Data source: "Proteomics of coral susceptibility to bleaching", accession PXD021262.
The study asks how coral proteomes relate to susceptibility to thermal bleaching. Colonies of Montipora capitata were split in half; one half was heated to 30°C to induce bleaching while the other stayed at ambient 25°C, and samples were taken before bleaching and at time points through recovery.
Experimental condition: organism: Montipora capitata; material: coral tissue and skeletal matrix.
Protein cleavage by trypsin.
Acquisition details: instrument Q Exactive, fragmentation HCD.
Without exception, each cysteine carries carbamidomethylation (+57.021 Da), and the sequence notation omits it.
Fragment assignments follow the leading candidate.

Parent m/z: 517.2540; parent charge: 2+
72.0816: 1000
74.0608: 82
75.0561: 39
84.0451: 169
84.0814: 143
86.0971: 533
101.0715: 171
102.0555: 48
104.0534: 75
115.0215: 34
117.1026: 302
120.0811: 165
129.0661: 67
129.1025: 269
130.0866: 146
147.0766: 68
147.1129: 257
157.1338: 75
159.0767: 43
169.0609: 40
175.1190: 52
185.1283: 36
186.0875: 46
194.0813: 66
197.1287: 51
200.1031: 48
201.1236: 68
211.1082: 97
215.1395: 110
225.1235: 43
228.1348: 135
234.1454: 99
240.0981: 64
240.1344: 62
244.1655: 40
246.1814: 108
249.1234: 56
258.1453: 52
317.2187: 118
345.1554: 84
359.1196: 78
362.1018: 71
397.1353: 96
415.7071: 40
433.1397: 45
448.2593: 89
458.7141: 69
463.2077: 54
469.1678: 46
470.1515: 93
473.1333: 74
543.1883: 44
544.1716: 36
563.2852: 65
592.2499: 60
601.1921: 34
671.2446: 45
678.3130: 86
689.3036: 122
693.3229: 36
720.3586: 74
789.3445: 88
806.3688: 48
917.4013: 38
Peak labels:
mz,ion
147.1129,y1
246.1814,y2
317.2187,y3
448.2593,y4
563.2852,y5
678.3130,y6
806.3688,y7
228.1348,b2
129.1025,y1-H2O
130.0866,y1-NH3
789.3445,y7-NH3
917.4013,y8-NH3
458.7141,y8-H2O++
211.1082,b2-NH3
359.1196,QDD internal
362.1018,DDM internal
433.1397,DDMA internal
72.0816,immonium V
84.0451,immonium Q-NH3
84.0814,immonium K-NH3
101.0715,immonium Q
104.0534,immonium M
Candidate: VQQDDMAVK
Probability: 0.99
Modified residues: none
Elemental formula: C42H72N12O16S
Calculated monoisotopic mass: 1032.4910 Da
Precursor mass error: +2.4 ppm
Backbone bonds with an ion: 7 of 8
Neutral mass: 1032.493 Da